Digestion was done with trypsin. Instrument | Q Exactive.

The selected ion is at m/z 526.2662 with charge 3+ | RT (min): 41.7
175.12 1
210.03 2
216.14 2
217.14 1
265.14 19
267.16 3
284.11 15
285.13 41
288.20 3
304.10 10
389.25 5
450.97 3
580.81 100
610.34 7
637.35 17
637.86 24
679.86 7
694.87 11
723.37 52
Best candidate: MGDLPPSAGAQLEIR plus a sodium ion in place of a proton (+21.982 Da), site not determined
Confidence: 40%
Other contenders: other (prob. 60%)
Observed mass: 1575.777 Da
Ion assignments: y1 at 175.12; y2 at 288.20; b3 at 304.10; y11²⁺ at 580.81; y12²⁺ at 637.35; y12²⁺ isotope at 637.86; y13²⁺ at 694.87; y14²⁺ at 723.37